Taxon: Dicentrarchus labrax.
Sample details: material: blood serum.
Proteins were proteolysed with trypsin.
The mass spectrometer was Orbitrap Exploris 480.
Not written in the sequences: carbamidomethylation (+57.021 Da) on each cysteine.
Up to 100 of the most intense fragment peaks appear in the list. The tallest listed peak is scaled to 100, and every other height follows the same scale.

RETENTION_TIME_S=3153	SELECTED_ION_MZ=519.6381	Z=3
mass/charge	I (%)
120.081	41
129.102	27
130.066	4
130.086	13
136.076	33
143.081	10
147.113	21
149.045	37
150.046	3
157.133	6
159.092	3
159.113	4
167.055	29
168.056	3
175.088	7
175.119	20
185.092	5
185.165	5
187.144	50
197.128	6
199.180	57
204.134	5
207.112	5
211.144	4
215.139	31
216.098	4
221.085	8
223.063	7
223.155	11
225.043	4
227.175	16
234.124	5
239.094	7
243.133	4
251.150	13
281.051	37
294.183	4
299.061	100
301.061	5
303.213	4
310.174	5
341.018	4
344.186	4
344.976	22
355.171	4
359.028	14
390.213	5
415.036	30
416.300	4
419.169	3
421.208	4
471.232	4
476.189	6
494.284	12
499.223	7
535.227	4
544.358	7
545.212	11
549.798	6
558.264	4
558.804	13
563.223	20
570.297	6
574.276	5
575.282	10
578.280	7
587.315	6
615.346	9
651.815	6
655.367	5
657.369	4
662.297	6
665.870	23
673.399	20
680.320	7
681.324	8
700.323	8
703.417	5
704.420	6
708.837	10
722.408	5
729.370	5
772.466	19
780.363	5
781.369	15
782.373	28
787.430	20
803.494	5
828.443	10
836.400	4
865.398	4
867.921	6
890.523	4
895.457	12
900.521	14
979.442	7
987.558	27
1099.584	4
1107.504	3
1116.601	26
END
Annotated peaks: [(175.119, "y_1"), (303.213, "y_2"), (416.300, "y_3"), (544.358, "y_4"), (673.399, "y_5"), (772.466, "y_6"), (900.521, "y_7"), (987.558, "y_8"), (494.284, "y_8++"), (1116.601, "y_9"), (558.804, "y_9++"), (615.346, "y_10++"), (665.870, "y_11++"), (722.408, "y_12++"), (227.175, "b_2"), (549.798, "y_9-H2O++"), (199.180, "a_2")]
Candidate sequences:
1) IITLQ[+0.9840]SQVEQLKR [0.99]
Modified residues: deamidation on Q5; Chemical formula: C68H121N19O22; Monoisotopic mass: 1555.8934 Da; Mass error: -0.6 ppm; Protein: B30.2/SPRY domain-containing protein (si:ch211-14a17.10, A0A8P4GA14); Residues: 588-600; Precursor neutral mass: 1555.892 Da; Residues the ladder does not order: none